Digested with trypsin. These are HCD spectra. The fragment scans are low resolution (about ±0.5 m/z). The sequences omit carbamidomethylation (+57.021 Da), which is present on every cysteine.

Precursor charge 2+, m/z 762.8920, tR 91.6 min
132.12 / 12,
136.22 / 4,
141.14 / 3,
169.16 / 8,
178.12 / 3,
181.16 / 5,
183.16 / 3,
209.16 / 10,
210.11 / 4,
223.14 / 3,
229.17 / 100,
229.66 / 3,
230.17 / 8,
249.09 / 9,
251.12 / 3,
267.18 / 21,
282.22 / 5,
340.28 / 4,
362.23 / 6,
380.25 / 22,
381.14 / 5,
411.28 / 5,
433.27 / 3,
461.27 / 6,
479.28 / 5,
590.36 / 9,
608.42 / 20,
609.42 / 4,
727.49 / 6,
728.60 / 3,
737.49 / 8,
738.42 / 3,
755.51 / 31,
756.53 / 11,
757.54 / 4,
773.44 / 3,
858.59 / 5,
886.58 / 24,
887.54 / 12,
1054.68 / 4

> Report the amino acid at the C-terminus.
Leucine or isoleucine, written L/I.

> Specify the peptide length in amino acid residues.
Length: 13 residues.

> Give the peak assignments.
mz,ion
132.12,y1+ +L
229.17,y2+ +P
267.18,b2+ +EH
380.25,b3+ +I
479.28,b4+ +V
608.42,b5+ +E
755.51,b6+ +F
886.58,b7+ +M
1054.68,b9+ +PA
340.28,y3-H2O+
249.09,b2-H2O+
362.23,b3-H2O+
461.27,b4-H2O+
590.36,b5-H2O+
737.49,b6-H2O+
727.49,a6+
381.14,b3+ isotope
609.42,b5+ isotope
756.53,b6+ isotope
887.54,b7+ isotope

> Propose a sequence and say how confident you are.
1) EHIVEFMPAIEPL (99%)

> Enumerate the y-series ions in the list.
y1 and y2.

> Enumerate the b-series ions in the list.
b2, b3, b4, b5, b6, b7 and b9.

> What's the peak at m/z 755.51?
At m/z 755.51: b6+, corresponding to the first 6 residues (EHIVEF), charge 1+.

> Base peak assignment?
The ion y2+ accounts for m/z 229.17: the last 2 residues (PL), charge 1+.